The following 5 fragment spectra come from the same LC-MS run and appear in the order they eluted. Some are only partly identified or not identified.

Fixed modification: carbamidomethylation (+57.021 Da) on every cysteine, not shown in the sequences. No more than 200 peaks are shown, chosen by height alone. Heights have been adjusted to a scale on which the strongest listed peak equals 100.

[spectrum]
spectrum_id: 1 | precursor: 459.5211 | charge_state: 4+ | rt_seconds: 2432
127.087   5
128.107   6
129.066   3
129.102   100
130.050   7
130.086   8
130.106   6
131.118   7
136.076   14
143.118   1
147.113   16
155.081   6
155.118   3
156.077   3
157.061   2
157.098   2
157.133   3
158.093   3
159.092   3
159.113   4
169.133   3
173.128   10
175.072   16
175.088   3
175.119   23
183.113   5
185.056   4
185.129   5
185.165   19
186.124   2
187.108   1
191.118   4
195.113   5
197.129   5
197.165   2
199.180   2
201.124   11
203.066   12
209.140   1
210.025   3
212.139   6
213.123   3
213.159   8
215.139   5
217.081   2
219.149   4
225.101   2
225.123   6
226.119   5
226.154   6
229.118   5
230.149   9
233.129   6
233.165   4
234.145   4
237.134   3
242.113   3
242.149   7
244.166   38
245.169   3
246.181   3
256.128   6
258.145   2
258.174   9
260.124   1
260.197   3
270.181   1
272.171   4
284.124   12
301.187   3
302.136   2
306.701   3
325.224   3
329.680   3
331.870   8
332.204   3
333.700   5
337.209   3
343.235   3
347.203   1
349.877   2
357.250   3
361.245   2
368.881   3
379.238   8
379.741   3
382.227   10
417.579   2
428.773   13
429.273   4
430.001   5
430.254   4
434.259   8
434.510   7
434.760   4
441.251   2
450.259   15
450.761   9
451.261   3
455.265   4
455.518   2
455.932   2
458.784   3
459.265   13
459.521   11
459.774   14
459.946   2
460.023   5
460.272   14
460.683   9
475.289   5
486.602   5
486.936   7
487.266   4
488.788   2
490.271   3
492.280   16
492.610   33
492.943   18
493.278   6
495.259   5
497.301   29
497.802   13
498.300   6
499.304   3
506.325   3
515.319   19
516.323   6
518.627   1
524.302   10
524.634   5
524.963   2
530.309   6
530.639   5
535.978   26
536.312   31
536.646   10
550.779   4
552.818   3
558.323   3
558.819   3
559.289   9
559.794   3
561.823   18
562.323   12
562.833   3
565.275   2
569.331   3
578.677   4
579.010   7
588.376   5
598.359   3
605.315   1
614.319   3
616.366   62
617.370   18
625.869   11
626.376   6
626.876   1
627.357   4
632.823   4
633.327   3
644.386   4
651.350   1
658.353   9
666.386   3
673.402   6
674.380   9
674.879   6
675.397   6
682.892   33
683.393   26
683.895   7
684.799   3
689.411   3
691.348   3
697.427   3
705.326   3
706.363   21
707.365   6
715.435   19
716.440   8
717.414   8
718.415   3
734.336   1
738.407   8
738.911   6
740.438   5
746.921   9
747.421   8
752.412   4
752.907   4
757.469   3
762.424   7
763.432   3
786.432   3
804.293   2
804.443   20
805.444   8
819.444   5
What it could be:
- TKLQNKEHVIEALRR [99%]
Modifications: none; Residues whose order the peaks leave open: A12-R14
Matched peaks: 682.89 y11++ | 536.31 y13+++ isotope | 497.30 y8++ | 535.98 y13+++ | 683.39 y11++ isotope | 175.12 y1 | 561.82 y9++ | 459.77 precursor++++ isotope | 497.80 y8++ isotope | 428.77 y7++ | 562.32 y9++ isotope | 625.87 y10++ | 459.52 precursor++++ | 536.65 y13+++ 2nd isotope | 746.92 y12++ | 674.38 y11-NH3++ | 230.15 b2 | 258.17 y4++ | 747.42 y12++ isotope | 379.24 y6++ | 434.26 y14++++ | 738.41 y12-NH3++ | 331.87 y8+++ | 683.90 y11++ 2nd isotope | 579.01 y14+++ isotope | 434.51 y14++++ isotope | 626.38 y10++ isotope | 498.30 y8++ 2nd isotope | 674.88 y11-NH3++ isotope | 212.14 b2-H2O | 738.91 y12-NH3++ isotope | 460.02 precursor++++ 2nd isotope | 740.44 y6-NH3 | 455.27 precursor-NH3++++ | 627.36 y5-NH3 | 429.27 y7++ isotope | 578.68 y14+++ | 644.39 y5 | 434.76 y14++++ 2nd isotope | 332.20 y8+++ isotope | 757.47 y6 | 325.22 b3-H2O | 379.74 y6++ isotope | 343.24 b3 | 158.09 y1-NH3 | 213.12 b2-NH3 | 490.27 b8++ | 552.82 y9-H2O++ | 488.79 y8-NH3++ | 455.52 precursor-NH3++++ isotope | 417.58 y10+++ | 626.88 y10++ 2nd isotope

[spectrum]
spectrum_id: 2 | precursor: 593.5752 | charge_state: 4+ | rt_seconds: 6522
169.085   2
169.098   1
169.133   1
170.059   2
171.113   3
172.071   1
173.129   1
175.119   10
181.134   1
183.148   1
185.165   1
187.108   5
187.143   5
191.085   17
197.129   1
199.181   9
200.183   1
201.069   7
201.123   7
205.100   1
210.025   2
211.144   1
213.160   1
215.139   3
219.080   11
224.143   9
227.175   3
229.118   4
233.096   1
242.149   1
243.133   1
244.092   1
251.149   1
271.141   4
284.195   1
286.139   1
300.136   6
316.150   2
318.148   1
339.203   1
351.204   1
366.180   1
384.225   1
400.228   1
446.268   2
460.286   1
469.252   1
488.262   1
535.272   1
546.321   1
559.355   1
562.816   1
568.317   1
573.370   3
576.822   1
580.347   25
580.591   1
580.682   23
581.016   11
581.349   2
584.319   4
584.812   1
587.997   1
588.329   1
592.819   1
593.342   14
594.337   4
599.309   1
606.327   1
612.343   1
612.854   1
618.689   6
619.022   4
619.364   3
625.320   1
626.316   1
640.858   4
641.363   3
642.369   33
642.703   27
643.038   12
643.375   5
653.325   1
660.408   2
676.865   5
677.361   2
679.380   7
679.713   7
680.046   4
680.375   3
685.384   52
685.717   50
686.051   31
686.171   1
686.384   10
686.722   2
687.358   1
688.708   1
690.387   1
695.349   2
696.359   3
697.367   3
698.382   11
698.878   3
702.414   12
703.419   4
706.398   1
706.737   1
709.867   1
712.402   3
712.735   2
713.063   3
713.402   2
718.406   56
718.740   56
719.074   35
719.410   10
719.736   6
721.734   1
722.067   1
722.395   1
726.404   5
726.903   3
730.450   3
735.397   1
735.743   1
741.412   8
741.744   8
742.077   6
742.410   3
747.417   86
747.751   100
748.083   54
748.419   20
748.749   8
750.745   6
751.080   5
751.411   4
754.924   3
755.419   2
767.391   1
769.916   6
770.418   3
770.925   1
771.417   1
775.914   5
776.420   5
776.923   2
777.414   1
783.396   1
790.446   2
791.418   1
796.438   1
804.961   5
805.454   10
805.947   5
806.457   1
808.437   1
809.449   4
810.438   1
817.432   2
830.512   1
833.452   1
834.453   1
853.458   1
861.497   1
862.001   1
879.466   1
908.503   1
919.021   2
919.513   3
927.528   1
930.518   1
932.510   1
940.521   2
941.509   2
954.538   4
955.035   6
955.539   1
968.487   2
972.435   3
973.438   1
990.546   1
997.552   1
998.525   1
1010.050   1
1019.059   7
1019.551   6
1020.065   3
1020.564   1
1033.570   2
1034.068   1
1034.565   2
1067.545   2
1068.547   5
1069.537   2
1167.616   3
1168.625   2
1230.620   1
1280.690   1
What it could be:
- MSVEADINGLRRVLDELTLAR [99%]
Modifications: none; Residues whose order the peaks leave open: I7-V13, L14-D15, T18-A20
Matched peaks: 747.75 y20+++ isotope | 747.42 y20+++ | 718.74 y19+++ isotope | 718.41 y19+++ | 748.08 y20+++ 2nd isotope | 685.38 y18+++ | 685.72 y18+++ isotope | 719.07 y19+++ 2nd isotope | 642.37 y17+++ | 686.05 y18+++ 2nd isotope | 642.70 y17+++ isotope | 580.35 y15+++ | 580.68 y15+++ isotope | 748.42 y20+++ 3rd isotope | 191.09 a2 | 643.04 y17+++ 2nd isotope | 702.41 y6 | 219.08 b2 | 581.02 y15+++ 2nd isotope | 175.12 y1 | 719.41 y19+++ 3rd isotope | 686.38 y18+++ 3rd isotope | 201.12 int VE-CO | 1019.06 y18-NH3++ | 201.07 b2-H2O | 618.69 y16+++ | 300.14 b3-H2O | 955.04 y17-NH3++ isotope | 187.14 int LT-CO | 804.96 y14-NH3++ | 187.11 int SV | 643.38 y17+++ 3rd isotope | 229.12 int VE | 954.54 y17-NH3++ | 619.02 y16+++ isotope | 703.42 y6 isotope | 171.11 int GL | 573.37 y5 | 215.14 int LT | 919.02 y16-NH3++ | 581.35 y15+++ 3rd isotope | 316.15 int SVE | 460.29 y4 | 185.17 int VL-CO | 172.07 int NG | 862.00 y15-NH3++ isotope | 930.52 y8 | 861.50 y15-NH3++ | 955.54 y17-NH3++ 2nd isotope | 927.53 y16++ | 243.13 int EL | 197.13 int LT-H2O | 318.15 b3 | 213.16 int VL | 169.10 int SV-H2O

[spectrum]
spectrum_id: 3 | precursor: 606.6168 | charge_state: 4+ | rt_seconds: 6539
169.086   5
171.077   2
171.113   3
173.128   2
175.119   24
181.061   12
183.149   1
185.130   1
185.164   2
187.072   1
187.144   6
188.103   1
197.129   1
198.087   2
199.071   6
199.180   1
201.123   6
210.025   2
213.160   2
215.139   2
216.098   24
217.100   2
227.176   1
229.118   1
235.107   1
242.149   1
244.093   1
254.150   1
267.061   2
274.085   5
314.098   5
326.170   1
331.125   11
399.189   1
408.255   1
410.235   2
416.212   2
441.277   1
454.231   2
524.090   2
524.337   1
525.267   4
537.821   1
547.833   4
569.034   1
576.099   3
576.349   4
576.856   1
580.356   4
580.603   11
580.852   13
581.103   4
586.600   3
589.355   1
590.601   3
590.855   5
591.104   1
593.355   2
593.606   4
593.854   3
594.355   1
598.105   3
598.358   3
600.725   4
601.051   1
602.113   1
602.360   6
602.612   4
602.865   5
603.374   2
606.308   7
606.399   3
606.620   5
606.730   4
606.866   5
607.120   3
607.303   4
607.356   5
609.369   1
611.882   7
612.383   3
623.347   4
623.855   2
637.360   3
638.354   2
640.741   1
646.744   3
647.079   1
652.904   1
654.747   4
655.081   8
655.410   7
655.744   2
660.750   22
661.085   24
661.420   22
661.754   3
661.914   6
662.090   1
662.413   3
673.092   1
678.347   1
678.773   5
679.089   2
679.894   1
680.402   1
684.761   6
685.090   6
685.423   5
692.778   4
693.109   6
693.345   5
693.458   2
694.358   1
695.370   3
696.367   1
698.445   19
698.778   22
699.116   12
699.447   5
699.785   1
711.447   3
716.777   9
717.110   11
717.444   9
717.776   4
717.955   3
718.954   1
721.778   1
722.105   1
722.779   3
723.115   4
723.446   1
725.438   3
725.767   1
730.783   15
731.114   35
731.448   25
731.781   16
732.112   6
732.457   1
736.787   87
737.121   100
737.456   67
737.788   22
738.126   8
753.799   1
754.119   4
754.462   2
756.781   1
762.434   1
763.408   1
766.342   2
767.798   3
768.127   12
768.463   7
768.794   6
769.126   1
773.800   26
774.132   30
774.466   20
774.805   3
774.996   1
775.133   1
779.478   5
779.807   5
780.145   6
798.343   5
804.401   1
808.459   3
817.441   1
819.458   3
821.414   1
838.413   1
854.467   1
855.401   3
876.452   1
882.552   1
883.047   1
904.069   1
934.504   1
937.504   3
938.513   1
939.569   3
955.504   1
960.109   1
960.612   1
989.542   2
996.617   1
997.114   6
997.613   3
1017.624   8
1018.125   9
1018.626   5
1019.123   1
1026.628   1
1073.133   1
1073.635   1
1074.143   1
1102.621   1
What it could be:
- SQDIYLRLLVKLYRFLARR [99%]
Modifications: none; Residues whose order the peaks leave open: Y5-R7, L12-R18
Matched peaks: 737.12 y17+++ isotope | 736.79 y17+++ | 737.46 y17+++ 2nd isotope | 175.12 y1 | 661.09 y15+++ isotope | 216.10 b2 | 737.79 y17+++ 3rd isotope | 661.42 y15+++ 2nd isotope | 698.78 y16+++ isotope | 660.75 y15+++ | 698.45 y16+++ | 699.12 y16+++ 2nd isotope | 331.13 b3 | 611.88 y9++ | 199.07 b2-NH3 | 602.36 precursor-NH3++++ | 780.15 y18+++ 2nd isotope | 779.48 y18+++ | 779.81 y18+++ isotope | 314.10 b3-NH3 | 602.87 precursor-NH3++++ 2nd isotope | 699.45 y16+++ 3rd isotope | 602.61 precursor-NH3++++ isotope | 547.83 y8++ | 717.96 y11++ | 612.38 y9++ isotope | 661.75 y15+++ 3rd isotope | 524.09 y16++++ | 989.54 b8 | 198.09 b2-H2O | 217.10 b2 isotope | 602.11 precursor-H2O++++ | 876.45 b7 | 652.90 y10-NH3++ | 441.28 y10+++ | 188.10 a2 | 1102.62 b9 | 524.34 y16++++ isotope | 408.26 y9+++

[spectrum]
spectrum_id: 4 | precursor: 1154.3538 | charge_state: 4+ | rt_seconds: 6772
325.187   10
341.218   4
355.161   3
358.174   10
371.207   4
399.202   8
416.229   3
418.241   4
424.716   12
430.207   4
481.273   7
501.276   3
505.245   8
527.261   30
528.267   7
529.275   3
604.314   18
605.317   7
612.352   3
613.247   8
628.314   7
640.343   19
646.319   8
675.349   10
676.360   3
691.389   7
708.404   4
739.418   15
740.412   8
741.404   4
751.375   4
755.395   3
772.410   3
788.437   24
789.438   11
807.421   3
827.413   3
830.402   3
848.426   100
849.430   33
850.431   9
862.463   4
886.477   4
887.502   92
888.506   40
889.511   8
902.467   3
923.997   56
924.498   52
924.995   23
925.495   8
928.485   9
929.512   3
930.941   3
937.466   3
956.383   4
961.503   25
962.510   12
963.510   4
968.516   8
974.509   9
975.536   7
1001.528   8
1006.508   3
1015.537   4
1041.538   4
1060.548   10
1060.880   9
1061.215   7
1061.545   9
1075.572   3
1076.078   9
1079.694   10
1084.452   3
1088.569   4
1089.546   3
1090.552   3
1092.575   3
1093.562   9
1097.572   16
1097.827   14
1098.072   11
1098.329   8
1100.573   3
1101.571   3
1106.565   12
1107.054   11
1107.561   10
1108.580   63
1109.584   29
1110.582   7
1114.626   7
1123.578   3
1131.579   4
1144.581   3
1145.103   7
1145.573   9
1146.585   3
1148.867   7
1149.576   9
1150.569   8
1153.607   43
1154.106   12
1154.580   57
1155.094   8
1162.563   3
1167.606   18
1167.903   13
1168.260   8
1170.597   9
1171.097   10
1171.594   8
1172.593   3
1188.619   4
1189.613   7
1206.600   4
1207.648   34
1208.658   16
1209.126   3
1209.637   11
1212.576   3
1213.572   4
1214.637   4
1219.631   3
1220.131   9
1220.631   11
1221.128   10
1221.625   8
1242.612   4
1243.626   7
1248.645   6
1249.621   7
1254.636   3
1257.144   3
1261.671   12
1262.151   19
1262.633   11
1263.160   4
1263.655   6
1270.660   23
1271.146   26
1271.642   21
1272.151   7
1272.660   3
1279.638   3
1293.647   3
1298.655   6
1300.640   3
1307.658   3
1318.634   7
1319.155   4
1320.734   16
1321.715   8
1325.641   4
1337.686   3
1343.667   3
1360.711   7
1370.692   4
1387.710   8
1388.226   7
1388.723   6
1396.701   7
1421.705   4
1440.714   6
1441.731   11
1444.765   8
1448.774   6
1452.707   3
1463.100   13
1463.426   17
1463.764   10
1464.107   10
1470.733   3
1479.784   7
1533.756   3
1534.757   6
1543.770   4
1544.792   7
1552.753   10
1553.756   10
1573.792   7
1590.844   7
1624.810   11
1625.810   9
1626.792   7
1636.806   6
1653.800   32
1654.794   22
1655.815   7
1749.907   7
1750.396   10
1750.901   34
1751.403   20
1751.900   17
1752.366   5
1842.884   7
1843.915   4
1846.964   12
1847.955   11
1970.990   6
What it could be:
- NIPPYFVALVPQEEELDDQKIQ[Deamidated]VTPPGFQLVFLPFADDKR [75%]
- NIPPYFVALVPQEEELDDQ[Deamidated]KIQVTPPGFQLVFLPFADDKR [5%]
Matched peaks (first sequence): 848.43 y7 | 1108.58 y9 | 924.00 y16++ | 924.50 y16++ isotope | 1750.90 y30++ | 1207.65 y10 | 849.43 y7 isotope | 527.26 int PPGFQ | 1109.58 y9 isotope | 961.50 y8 | 925.00 y16++ 2nd isotope | 1751.40 y30++ isotope | 640.34 int PPGFQL | 1167.61 y30+++ | 604.31 y5 | 1751.90 y30++ 2nd isotope | 1463.43 y38+++ isotope | 1208.66 y10 isotope | 1320.73 y11 | 1097.57 y38++++ | 1097.83 y38++++ isotope | 1463.10 y38+++ | 424.72 y7++ | 1846.96 y16 | 962.51 y8 isotope | 1847.96 y16 isotope | 1220.63 b21++ isotope | 1098.07 y38++++ 2nd isotope | 675.35 int PPYFVA | 358.17 int PPY | 1221.13 b21++ 2nd isotope | 1463.76 y38+++ 2nd isotope | 325.19 b3 | 1464.11 y38+++ 3rd isotope | 850.43 y7 2nd isotope | 974.51 y17++ | 1220.13 b21++ | 1221.63 b21++ 3rd isotope | 1321.72 b12-H2O | 1098.33 y38++++ 3rd isotope | 505.25 int PPYF | 399.20 int PPGF | 1444.77 y25++ | 613.25 int PQEEE | 925.50 y16++ 3rd isotope | 1145.10 y20++ | 605.32 y5 isotope | 528.27 int PPGFQ isotope | 1110.58 y9 2nd isotope | 1749.91 y15 | 1573.79 y27++ | 1114.63 b10 | 1189.61 y10-H2O | 1448.77 y12 | 418.24 y3 | 1015.54 y18-NH3++ | 1325.64 b23-NH3++ | 430.21 int PGFQ | 963.51 y8 2nd isotope | 1088.57 y19++ | 751.38 y6 | 341.22 int QLV | 902.47 b8 | 529.28 int PPGFQ 2nd isotope | 1006.51 y26+++ | 355.16 int PQE | 1090.55 y9-H2O | 830.40 y7-H2O

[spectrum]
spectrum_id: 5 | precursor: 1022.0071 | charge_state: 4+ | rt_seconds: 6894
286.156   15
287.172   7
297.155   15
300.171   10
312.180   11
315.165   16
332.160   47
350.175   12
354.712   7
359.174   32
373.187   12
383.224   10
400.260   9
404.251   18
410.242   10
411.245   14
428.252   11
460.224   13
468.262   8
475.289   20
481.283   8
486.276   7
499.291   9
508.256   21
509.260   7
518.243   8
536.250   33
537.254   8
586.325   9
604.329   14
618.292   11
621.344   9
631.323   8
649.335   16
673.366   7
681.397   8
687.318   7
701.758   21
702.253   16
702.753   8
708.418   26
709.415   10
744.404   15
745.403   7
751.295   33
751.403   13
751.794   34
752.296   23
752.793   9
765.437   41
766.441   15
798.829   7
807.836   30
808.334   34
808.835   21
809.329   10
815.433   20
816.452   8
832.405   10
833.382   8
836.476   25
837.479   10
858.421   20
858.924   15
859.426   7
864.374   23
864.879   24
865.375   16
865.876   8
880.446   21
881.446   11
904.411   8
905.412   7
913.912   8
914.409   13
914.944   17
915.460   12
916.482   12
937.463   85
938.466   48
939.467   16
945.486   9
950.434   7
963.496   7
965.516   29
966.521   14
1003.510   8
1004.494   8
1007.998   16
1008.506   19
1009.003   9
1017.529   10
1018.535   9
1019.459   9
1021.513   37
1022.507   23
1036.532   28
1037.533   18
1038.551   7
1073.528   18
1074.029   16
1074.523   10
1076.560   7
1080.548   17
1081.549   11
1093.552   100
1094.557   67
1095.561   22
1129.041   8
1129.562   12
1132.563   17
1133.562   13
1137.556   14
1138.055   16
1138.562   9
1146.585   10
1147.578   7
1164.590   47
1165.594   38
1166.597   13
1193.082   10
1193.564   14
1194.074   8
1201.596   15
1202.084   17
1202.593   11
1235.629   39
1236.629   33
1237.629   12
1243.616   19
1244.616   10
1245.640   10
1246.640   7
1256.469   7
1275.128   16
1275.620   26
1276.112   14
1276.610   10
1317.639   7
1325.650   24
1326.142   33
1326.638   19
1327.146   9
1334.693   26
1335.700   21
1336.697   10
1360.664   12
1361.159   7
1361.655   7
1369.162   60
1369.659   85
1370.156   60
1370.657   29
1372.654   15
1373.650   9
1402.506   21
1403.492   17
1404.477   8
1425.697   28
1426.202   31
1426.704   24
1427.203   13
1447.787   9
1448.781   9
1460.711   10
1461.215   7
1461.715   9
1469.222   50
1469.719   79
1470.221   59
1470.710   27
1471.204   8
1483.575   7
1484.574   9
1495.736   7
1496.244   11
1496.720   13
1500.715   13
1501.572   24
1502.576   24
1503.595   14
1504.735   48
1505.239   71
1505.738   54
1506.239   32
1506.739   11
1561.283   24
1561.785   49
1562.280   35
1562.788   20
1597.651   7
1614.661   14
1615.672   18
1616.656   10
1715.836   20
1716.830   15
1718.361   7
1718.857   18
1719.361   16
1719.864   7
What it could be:
- YSVWIGGSILASLSTFQQMWISKQEYDEAGPSIVHR selected as M+1 [90%]
Modifications: none; Residues whose order the peaks leave open: Y1-V3, G6-I9, W20-I21, S22-K23, P31-I33, H35-R36
Matched peaks: 1369.66 y23++ isotope | 1469.72 y25++ isotope | 1505.24 y26++ isotope | 1370.16 y23++ 2nd isotope | 1369.16 y23++ | 1470.22 y25++ 2nd isotope | 1505.74 y26++ 2nd isotope | 1469.22 y25++ | 1561.79 y27++ isotope | 1504.74 y26++ | 332.16 b3-H2O | 765.44 y7 | 1562.28 y27++ 2nd isotope | 1326.14 y22++ isotope | 536.25 b4 | 1506.24 y26++ 3rd isotope | 1426.20 y24++ isotope | 1370.66 y23++ 3rd isotope | 965.52 y9 | 1425.70 y24++ | 1275.62 y21++ isotope | 708.42 y6 | 836.48 y8 | 1325.65 y22++ | 1561.28 y27++ | 1426.70 y24++ 2nd isotope | 508.26 a4 | 858.42 y15++ | 1562.79 y27++ 3rd isotope | 1715.84 y15 | 1243.62 y11 | 1326.64 y22++ 2nd isotope | 1008.51 y17++ isotope | 1718.86 y31++ isotope | 1073.53 y18++ | 1080.55 y10 | 1719.36 y31++ 2nd isotope | 1138.06 y19++ isotope | 1008.00 y17++ | 315.17 int IGGS | 1074.03 y18++ isotope | 1275.13 y21++ | 649.34 b5 | 766.44 y7 isotope | 1372.65 y12 | 1201.60 y20++ | 1716.83 y15 isotope | 858.92 y15++ isotope | 1137.56 y19++ | 1276.11 y21++ 2nd isotope | 411.25 y3 | 966.52 y9 isotope | 1427.20 y24++ 3rd isotope | 1500.72 y13 | 373.19 int SVW | 350.18 b3 | 1360.66 y23-NH3++ | 1081.55 y10 isotope | 1496.24 y26-H2O++ isotope | 312.18 y2 | 1074.52 y18++ 2nd isotope | 1193.08 y20-NH3++ | 1244.62 y11 isotope | 1276.61 y21++ 3rd isotope | 1017.53 precursor-NH3++++ | 709.42 y6 isotope | 1460.71 y25-NH3++ | 837.48 y8 isotope | 1245.64 y33+++ | 832.41 b8-H2O | 383.22 y7++ | 1461.72 y25-NH3++ 2nd isotope | 1009.00 y17++ 2nd isotope | 945.49 b9-H2O | 621.34 a5 | 1138.56 y19++ 2nd isotope | 1373.65 y12 isotope | 1327.15 y22++ 3rd isotope | 631.32 b5-H2O | 537.25 b4 isotope | 1003.51 y26+++ | 518.24 b4-H2O | 1129.04 y19-NH3++ | 1719.86 y31++ 3rd isotope | 859.43 y15++ 2nd isotope | 486.28 int SVWI | 1361.16 y23-NH3++ isotope | 1718.36 y31++ | 1495.74 y26-H2O++ | 1361.66 y23-NH3++ 2nd isotope | 1461.22 y25-NH3++ isotope | 509.26 a4 isotope | 963.50 b9 | 354.71 y6++

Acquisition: The specimen is from Homo sapiens. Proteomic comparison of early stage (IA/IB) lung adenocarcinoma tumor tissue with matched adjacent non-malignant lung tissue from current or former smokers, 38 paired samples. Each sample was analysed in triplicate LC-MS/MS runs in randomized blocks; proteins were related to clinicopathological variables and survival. The proteins had been digested by trypsin. Method used for fragmentation: HCD.